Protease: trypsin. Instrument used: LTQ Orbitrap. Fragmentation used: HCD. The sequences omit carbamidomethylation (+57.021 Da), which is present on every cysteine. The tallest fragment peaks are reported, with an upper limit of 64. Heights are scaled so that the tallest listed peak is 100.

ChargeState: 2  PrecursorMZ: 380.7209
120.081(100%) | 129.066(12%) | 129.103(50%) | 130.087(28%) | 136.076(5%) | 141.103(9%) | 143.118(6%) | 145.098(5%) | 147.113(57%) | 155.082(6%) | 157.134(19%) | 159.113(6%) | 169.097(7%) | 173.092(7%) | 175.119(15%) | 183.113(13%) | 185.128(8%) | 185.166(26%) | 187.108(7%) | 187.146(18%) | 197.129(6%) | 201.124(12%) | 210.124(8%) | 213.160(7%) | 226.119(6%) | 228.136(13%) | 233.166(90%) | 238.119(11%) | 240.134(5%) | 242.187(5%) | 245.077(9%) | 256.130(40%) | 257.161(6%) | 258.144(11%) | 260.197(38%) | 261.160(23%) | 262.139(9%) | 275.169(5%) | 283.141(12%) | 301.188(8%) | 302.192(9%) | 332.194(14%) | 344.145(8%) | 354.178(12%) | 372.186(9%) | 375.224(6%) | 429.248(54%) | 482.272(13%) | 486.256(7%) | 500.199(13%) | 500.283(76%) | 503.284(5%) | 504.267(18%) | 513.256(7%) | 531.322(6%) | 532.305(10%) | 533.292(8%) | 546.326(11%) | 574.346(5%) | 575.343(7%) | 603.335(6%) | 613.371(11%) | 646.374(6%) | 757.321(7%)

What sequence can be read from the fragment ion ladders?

Precursor (2+) at m/z 380.7209: neutral mass 759.427 Da.

y ladder from the C-terminus, baseline water + proton = 19.018:
y1 147.113: +128.095 = K
y2 275.169: +128.056 = Q
y(n) 500.283: +225.114 = perhaps P + Q (order unknown)
y(n) 613.371: +113.088 = L/I
The whole peptide (MH+) lies 147.06 above the last y ion, matching F

b series from the N-terminal end, starting value H+ (1.007):
b2 261.160: +260.153 = perhaps F + L/I (order unknown)
b3 332.194: +71.034 = A
b4 429.248: +97.054 = P
MH+ less water exceeds the last b ion by 313.18, corresponding to a stretch that the mass alone does not identify

From b 429.248, y 275.169 and the neutral mass: 57.02 = G

Calculated mass 759.428 Da; matched peptide FIAPGQK. Caveat: nothing in these steps tells L from I.

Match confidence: 99%
Explained peaks: y1 = 147.113, y2 = 275.169, y5 = 500.283, y6 = 613.371, b2 = 261.160, b3 = 332.194, b4 = 429.248, y1-H2O = 129.103, y1-NH3 = 130.087, y2-H2O = 257.161, y2-NH3 = 258.144, a2 = 233.166, AP-CO internal = 141.103, PG internal = 155.082, IA-CO internal = 157.134, AP internal = 169.097, IA internal = 185.128, APG internal = 226.119, PGQ internal = 283.141, APGQ internal = 354.178, imm. F = 120.081